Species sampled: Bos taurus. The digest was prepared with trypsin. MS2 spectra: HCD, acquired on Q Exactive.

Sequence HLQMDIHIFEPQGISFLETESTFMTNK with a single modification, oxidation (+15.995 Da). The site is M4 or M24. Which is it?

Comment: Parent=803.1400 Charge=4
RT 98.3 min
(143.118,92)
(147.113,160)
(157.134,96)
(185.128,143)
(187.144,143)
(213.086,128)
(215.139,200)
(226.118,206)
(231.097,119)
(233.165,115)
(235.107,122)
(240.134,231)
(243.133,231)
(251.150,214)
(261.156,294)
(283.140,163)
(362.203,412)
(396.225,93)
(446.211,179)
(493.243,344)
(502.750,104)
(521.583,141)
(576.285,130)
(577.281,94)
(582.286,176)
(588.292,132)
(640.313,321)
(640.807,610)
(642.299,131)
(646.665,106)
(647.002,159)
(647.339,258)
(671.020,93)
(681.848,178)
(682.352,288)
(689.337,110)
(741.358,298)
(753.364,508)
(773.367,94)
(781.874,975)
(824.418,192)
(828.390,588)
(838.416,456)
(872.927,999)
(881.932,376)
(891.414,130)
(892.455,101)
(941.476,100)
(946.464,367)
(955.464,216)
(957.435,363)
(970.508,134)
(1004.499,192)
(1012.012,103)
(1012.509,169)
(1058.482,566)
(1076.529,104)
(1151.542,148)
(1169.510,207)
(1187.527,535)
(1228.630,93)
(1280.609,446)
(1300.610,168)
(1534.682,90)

M4 bears the modification, and the peptide is HLQM[+15.9949]DIHIFEPQGISFLETESTFMTNK. b10²⁺ at 640.807, b13²⁺ at 781.874 and y7 at 828.390 can be matched with the modification on M4, but not with it on M24.

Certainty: confident
Assignments: 147.113 is y1, 213.086 is internal-ET-H2O, 215.139 is internal-LE-CO, 226.118 is internal-PQ, 231.097 is internal-ET, 235.107 is internal-SF, 243.133 is internal-LE, 251.150 is b2, 261.156 is y2, 283.140 is internal-PQG, 362.203 is y3, 396.225 is internal-PQGI, 446.211 is b7²⁺, 493.243 is y4, 502.750 is b8²⁺, 521.583 is b13³⁺, 576.285 is b9²⁺, 588.292 is b15³⁺, 640.313 is y5, 640.807 is b10²⁺, 642.299 is y11-NH3²⁺, 689.337 is b11²⁺, 741.358 is y6, 753.364 is b12²⁺, 773.367 is b13-NH3²⁺, 781.874 is b13²⁺, 828.390 is y7, 838.416 is b14²⁺, 872.927 is b15-H2O²⁺, 881.932 is b15²⁺, 891.414 is b7, 946.464 is b16-H2O²⁺, 955.464 is b16²⁺, 957.435 is y8, 1004.499 is b8, 1012.012 is b17²⁺, 1012.509 is b17²⁺ isotope, 1058.482 is y9, 1076.529 is b18²⁺, 1151.542 is y20-NH3²⁺, 1169.510 is y10-H2O, 1187.527 is y10, 1280.609 is b10, 1300.610 is y11